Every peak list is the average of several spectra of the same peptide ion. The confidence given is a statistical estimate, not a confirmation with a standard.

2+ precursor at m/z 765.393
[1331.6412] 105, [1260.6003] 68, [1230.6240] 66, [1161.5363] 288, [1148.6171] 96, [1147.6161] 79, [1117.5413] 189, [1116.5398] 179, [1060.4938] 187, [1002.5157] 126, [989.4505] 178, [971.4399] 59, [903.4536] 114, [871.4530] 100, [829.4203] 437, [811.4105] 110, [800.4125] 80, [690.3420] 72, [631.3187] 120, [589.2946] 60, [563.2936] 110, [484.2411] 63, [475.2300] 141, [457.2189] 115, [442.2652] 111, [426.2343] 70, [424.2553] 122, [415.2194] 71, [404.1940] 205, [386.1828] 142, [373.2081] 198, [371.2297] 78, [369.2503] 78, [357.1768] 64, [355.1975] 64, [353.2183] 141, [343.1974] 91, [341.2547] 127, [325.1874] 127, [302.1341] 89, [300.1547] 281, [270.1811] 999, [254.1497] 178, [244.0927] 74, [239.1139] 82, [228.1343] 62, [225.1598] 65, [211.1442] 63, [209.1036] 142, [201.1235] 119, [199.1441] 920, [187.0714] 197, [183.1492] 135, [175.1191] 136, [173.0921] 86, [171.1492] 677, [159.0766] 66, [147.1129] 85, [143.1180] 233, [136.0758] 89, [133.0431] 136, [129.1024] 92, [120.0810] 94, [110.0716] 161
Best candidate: VVAVTAC(cam)PTGVAHTF
Estimated confidence: 99%
Chemical formula: C68H108N18O20S; Bond coverage: 9 of 14; Organism: Escherichia coli; Order taken from the database: P8-T9, G10-V11, H13-F15
Ion assignments: 404.1940 [y3], 475.2300 [y4], 631.3187 [y6], 829.4203 [y8], 989.4505 [y9], 1060.4938 [y10], 1161.5363 [y11], 1260.6003 [y12], 1331.6412 [y13], 199.1441 [b2], 270.1811 [b3], 369.2503 [b4], 386.1828 [y3-18], 457.2189 [y4-18], 811.4105 [y8-18], 971.4399 [y9-18], 171.1492 [a2], 341.2547 [a4], 159.0766 [TG internal], 173.0921 [TA internal], 201.1235 [VT internal], 209.1036 [AH internal], 228.1343 [GVA internal], 239.1139 [HT internal], 343.1974 [AVTA internal], 355.1975 [PTGV internal], 371.2297 [VAVT internal], 426.2343 [PTGVA internal], 563.2936 [PTGVAH internal], 110.0716 [H immonium], 120.0810 [F immonium], 133.0431 [C(cam) immonium]

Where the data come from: Source organism: Escherichia coli. MS2 fragmentation method: HCD.